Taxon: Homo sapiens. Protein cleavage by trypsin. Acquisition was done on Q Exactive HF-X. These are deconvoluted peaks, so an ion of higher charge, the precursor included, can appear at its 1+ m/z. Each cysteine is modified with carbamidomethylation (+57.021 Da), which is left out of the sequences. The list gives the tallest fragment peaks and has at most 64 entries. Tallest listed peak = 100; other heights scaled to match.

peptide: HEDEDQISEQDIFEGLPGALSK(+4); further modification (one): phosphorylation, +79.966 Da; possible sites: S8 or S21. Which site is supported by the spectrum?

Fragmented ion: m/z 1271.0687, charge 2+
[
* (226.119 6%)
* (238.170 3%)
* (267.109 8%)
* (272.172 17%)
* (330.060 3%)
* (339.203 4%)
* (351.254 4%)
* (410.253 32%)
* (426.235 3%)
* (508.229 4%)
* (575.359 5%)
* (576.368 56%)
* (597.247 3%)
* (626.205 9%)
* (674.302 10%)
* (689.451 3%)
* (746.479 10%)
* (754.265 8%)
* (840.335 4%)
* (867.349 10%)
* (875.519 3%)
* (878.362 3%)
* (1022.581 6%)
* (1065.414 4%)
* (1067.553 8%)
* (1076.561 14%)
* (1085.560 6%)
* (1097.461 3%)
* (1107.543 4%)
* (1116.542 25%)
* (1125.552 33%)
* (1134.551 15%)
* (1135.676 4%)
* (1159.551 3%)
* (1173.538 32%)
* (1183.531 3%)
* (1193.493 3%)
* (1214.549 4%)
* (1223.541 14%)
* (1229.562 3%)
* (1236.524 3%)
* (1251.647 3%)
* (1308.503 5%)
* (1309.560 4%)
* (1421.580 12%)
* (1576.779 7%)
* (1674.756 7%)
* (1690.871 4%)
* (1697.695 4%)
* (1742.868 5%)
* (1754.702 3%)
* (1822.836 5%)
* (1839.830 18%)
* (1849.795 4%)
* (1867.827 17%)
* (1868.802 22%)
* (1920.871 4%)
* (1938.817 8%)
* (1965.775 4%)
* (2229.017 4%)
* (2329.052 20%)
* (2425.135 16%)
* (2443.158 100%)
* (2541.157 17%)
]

The modification is located at S8, i.e. HEDEDQIS(ph)EQDIFEGLPGALSK(+4). Localization to S8 is in line with y6 at 576.368, y8 at 746.479 and y10 at 1022.581; localization to S21 is not.

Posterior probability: 0.99
Peak assignments: {"576.368": "y6", "1867.827": "b16-98", "1421.580": "b12-98", "746.479": "y8", "867.349": "b7", "626.205": "b5", "267.109": "b2", "754.265": "b6", "226.119": "int. PGA", "1022.581": "y10", "1308.503": "b11-98", "339.203": "int. LPGA", "1697.695": "b14-98", "1065.414": "b9-98", "1965.775": "b16", "351.254": "y3", "1135.676": "y11", "1754.702": "b15-98", "875.519": "y9", "426.235": "int. PGALS", "689.451": "y7", "238.170": "y2"}